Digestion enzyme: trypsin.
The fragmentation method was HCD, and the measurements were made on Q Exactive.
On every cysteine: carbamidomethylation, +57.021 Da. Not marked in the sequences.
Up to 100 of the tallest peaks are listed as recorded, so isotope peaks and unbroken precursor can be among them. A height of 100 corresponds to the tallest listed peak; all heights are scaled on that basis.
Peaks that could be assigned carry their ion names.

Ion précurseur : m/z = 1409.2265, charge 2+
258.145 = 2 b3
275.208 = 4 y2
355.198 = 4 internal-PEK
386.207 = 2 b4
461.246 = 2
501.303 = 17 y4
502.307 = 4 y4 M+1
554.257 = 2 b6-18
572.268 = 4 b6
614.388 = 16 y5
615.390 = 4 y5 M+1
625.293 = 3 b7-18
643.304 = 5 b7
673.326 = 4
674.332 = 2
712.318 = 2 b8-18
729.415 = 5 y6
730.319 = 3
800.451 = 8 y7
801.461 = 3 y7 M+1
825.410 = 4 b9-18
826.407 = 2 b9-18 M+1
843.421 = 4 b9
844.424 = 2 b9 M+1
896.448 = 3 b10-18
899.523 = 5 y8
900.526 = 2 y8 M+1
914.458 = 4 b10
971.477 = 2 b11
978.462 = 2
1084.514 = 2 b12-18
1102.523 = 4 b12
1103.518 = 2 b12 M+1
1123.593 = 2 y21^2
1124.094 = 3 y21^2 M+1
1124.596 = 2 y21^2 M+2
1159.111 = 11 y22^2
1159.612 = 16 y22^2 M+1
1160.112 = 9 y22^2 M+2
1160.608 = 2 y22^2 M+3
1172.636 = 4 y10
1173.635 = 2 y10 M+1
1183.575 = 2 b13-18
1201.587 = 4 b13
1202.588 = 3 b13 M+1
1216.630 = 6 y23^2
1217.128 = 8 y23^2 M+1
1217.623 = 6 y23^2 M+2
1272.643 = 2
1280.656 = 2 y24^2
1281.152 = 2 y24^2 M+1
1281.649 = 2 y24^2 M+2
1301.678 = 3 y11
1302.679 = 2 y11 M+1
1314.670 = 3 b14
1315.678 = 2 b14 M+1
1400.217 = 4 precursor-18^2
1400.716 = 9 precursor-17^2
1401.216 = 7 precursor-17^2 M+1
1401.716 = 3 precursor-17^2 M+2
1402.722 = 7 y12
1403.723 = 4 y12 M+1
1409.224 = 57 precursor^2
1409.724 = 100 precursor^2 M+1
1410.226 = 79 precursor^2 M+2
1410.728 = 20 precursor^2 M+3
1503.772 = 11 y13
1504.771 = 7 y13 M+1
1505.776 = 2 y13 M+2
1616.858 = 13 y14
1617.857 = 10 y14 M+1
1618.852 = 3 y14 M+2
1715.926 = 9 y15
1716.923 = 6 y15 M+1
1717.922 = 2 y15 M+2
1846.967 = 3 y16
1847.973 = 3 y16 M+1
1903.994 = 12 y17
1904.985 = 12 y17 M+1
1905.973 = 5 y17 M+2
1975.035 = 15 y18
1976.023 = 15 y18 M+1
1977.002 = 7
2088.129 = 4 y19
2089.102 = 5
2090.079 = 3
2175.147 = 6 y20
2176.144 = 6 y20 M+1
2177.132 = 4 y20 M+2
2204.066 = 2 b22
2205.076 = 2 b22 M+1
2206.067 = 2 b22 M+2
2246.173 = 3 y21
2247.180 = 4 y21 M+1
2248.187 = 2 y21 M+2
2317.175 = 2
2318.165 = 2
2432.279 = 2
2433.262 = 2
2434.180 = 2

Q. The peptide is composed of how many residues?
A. The peptide has 27 residues.

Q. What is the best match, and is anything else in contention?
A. SGLQN[+0.9840]AASIAGMVLTTECIVADLPEKK
Match probability: 99%
Close rivals: none close

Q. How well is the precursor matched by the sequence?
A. The expected m/z is 1409.2223, making the error +3.0 ppm.